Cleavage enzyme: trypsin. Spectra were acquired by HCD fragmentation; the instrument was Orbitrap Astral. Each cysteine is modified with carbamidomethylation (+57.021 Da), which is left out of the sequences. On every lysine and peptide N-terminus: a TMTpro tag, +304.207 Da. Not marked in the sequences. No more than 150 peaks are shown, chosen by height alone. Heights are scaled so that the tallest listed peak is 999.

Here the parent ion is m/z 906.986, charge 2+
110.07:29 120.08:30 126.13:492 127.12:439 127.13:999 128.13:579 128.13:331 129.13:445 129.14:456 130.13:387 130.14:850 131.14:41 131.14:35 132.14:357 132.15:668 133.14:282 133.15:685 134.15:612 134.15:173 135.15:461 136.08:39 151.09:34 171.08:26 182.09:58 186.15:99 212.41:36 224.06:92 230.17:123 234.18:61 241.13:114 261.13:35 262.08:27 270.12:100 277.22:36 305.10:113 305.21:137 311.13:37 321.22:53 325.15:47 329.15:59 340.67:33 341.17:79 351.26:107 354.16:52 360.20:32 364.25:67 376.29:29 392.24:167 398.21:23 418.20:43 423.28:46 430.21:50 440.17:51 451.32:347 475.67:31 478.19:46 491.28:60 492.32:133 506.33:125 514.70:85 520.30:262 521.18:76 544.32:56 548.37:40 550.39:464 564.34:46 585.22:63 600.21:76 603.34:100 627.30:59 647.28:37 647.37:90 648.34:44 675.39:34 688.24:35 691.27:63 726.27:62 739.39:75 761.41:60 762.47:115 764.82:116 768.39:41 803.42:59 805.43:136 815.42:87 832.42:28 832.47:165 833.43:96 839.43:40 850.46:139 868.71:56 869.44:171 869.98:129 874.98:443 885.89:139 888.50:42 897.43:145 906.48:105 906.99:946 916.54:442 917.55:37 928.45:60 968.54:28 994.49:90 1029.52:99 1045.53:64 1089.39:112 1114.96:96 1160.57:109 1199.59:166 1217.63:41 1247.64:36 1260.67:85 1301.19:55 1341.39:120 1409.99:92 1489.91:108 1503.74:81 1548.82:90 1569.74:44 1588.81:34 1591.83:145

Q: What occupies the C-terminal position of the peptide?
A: It is lysine (K).

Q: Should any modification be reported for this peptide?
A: Yes. Modification(s): oxidation on M3.

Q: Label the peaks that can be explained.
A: [(126.13, "reporter"), (127.12, "reporter"), (127.13, "reporter"), (128.13, "reporter"), (128.13, "reporter"), (129.13, "reporter"), (129.14, "reporter"), (130.13, "reporter"), (130.14, "reporter"), (131.14, "reporter"), (131.14, "reporter"), (132.14, "reporter"), (132.15, "reporter"), (133.14, "reporter"), (133.15, "reporter"), (134.15, "reporter"), (134.15, "reporter"), (135.15, "reporter"), (305.21, "intact tag"), (364.25, "a1"), (392.24, "b1"), (451.32, "y1"), (520.30, "b2"), (550.39, "y2"), (603.34, "b3-CH4SO"), (762.47, "y4"), (768.39, "b4"), (833.43, "b5-CH4SO"), (869.44, "a5"), (874.98, "precursor-CH4SO(2+)"), (897.43, "b5"), (906.99, "precursor(2+)"), (916.54, "y6"), (994.49, "b6"), (1199.59, "b9-CH4SO")]

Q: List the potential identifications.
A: SQM[Oxidation]TEPGPDVK, confident

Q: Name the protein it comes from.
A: Protein IMPACT (IMPACT, Q9P2X3), residues 117 to 127.

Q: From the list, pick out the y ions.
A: y1, y2, y4 and y6.

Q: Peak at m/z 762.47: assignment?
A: Ion y4 is the peak at m/z 762.47: the last 4 residues (PDVK), charge 1+.